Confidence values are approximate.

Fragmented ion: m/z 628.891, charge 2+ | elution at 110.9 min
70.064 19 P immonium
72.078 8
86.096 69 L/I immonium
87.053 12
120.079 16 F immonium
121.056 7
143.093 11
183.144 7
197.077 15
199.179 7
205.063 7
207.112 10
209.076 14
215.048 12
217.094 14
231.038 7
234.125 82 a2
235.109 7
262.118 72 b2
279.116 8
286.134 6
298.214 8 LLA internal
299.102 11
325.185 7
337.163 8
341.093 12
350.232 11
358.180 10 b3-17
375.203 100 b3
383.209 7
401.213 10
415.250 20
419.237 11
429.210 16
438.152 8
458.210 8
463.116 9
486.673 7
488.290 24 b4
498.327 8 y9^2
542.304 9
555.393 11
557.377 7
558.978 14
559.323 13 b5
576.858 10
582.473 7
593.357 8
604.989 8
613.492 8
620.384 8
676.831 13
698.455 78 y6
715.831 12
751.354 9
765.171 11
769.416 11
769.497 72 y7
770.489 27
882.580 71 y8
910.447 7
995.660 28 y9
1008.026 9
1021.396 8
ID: NFLLAPLLSLR (0.90)
PTMs: none
Matched intensity: 58%
Bonds covered: 4 of 10
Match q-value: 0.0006
From protein: Alpha-L-arabinofuranosidase B arabinose-binding domain-containing protein (L484_007961, W9QXE7)
Position in protein: 831-841
Measured neutral mass: 1255.767 Da
Order taken from the database: N1-F2, P6-R11

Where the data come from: Sample: Morus alba. Conditions of this sample: material: suspension culture cells; extract: total protein, phenol extraction, tryptic digest. Enzyme used for proteolysis: trypsin. Instrument: 6550 iFunnel Q-TOF LC/MS; fragmentation: CID.